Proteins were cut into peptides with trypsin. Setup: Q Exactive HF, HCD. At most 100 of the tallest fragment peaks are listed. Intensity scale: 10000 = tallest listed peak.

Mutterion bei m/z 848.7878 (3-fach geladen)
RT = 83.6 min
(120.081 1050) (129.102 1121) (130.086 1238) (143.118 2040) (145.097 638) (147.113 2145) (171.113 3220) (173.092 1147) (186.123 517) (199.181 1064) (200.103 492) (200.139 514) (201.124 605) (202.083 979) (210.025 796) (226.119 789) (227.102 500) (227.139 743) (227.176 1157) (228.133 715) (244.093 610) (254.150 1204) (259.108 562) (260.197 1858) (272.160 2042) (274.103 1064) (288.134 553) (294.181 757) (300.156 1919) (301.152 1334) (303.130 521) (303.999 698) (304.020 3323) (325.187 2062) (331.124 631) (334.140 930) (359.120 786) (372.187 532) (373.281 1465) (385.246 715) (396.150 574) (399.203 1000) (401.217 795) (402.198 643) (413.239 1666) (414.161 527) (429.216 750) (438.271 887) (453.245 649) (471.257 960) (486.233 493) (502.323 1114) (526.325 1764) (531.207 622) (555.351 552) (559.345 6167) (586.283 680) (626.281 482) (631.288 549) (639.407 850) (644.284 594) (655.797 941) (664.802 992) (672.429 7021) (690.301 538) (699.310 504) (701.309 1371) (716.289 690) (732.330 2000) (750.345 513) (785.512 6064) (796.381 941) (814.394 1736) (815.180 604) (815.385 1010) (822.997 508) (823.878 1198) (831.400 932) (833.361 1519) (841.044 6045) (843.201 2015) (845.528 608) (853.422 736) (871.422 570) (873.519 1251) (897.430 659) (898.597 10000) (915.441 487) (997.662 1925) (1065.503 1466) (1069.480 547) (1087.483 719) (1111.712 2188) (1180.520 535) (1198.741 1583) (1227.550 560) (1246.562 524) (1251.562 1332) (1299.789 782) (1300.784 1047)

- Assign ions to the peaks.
  y1 +K at 147.113 | y2 +L at 260.197 | y3 +L at 373.281 | y4 +E at 502.323 | y5 +G at 559.345 | y6 +I at 672.429 | y7 +I at 785.512 | y8 +L at 898.597 | y9 +V at 997.662 | y10 +N at 1111.712 | y11 +S at 1198.741 | y12 +T at 1299.789 | b2 +VA at 171.113 | b3 +T at 272.160 | b5 +AQ at 471.257 | b6 +D at 586.283 | b7 +D at 701.309 | b8 +I at 814.394 | b9 +T at 915.441 | b11 +GD at 1087.483 | y1-H2O at 129.102 | y1-NH3 at 130.086 | b3-H2O at 254.150 | b4-H2O at 325.187 | b5-H2O at 453.245 | b8-H2O at 796.381 | b9-H2O at 897.430 | b11-H2O at 1069.480 | b13-H2O at 1227.550 | a2 at 143.118 | internal AT-CO at 145.097 | internal AT at 173.092 | internal LI-CO at 199.181 | internal AQ at 200.103 | internal SN at 202.083 | internal LI at 227.176 | internal QD at 244.093 | internal TGD at 274.103 | internal IGE at 300.156 | internal TAQ at 301.152 | internal TSN at 303.130 | internal TGDG at 331.124 | internal QDD at 359.120 | internal ATAQ at 372.187 | internal TSNV at 402.198 | internal IIGE at 413.239 | y12 isotope at 1300.784

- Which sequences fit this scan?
  VATAQDDITGDGTTSNVLIIGELLK (0.99)